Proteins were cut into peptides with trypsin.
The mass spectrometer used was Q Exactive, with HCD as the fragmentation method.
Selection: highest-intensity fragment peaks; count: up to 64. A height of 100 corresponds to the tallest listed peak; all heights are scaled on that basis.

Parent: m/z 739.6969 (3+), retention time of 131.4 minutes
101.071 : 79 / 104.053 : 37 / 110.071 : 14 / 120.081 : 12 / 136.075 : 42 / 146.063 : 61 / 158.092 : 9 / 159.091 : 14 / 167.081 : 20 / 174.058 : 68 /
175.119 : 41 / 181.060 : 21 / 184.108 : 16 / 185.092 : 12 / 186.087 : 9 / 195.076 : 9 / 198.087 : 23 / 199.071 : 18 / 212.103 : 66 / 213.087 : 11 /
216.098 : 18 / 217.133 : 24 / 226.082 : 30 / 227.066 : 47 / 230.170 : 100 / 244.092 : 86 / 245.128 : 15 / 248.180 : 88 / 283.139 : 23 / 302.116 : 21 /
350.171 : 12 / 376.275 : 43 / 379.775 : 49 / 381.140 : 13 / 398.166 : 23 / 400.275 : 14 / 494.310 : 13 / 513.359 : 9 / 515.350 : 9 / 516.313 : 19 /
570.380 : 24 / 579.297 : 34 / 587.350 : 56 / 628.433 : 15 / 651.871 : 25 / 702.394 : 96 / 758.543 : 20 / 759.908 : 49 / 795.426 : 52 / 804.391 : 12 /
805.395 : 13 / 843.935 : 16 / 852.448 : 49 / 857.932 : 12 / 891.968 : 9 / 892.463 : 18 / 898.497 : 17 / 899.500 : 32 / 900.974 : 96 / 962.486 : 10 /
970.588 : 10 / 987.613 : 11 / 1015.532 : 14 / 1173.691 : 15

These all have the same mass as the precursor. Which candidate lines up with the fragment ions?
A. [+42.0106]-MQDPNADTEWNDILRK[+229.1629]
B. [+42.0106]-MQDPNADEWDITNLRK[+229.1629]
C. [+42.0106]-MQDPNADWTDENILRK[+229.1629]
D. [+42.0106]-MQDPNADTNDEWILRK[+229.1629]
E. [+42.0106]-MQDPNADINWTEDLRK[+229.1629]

Answer: A

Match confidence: 0.99
Peaks accounted for: immonium Q at 101.071, immonium M at 104.053, a1 at 146.063, internal-NA-CO at 158.092, immonium W at 159.091, b1 at 174.058, internal-PN-CO at 184.108, internal-DP-CO at 185.092, internal-NA at 186.087, internal-PN at 212.103, internal-DP at 213.087, internal-QD-CO at 216.098, intact tag at 230.170, internal-QD at 244.092, internal-PNA at 283.139, b2 at 302.116, y1 at 376.275, y4++ at 379.775, internal-DPNA at 398.166, y6++ at 494.310, y2-NH3 at 515.350, y7++ at 587.350, y3-NH3 at 628.433, y8++ at 651.871, y9++ at 702.394, y4 at 758.543, y10++ at 759.908, y11++ at 795.426, y12-NH3++ at 843.935, y12++ at 852.448, y13-H2O++ at 891.968, y13-NH3++ at 892.463, y13++ at 900.974, y6-NH3 at 970.588, y6 at 987.613, y7 at 1173.691